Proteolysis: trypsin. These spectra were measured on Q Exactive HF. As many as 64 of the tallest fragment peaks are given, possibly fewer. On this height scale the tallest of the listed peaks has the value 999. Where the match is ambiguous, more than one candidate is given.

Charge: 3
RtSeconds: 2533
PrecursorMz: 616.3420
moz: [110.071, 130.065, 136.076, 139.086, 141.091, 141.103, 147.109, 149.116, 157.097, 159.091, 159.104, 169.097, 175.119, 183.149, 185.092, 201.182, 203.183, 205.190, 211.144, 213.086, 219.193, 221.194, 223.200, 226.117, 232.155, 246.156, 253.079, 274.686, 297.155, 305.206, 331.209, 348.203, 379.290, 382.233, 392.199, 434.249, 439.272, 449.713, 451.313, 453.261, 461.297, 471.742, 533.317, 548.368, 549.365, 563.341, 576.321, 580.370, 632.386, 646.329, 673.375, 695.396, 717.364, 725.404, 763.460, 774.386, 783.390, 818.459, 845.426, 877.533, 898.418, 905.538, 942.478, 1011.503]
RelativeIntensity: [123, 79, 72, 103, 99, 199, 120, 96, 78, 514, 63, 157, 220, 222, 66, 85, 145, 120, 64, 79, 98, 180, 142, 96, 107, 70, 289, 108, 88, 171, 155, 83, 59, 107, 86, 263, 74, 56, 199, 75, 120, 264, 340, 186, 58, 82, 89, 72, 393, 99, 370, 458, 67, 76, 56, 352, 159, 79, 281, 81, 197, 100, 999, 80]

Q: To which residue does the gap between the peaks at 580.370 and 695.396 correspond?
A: Peak-to-peak difference 115.026; matches aspartate (D), residue mass 115.027.

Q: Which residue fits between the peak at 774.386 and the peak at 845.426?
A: The gap amounts to 71.040; the matching residue is alanine (A) at residue mass 71.037.

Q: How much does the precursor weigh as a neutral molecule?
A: Neutral mass = 3 × (m/z − 1.00728) = 1846.004 Da.

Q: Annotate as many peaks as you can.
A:
y(1) +R	175.119
y(3) +GV	331.209
y(5) +WE	646.329
y(6) +A	717.364
y(7) +G	774.386
y(8) +A	845.426
y(9) +P	942.478
y(9)++	471.742
b(2) +FK(+304.21)	580.370
b(3) +D	695.396
b(3)++	348.203
b(5) +PL	905.538
b(2)-NH3	563.341
internal PAG	226.117
internal PAGA	297.155
immonium W	159.091

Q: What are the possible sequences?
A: FK(+304.21)DPLPAGAWEGVR
Match confidence: 0.99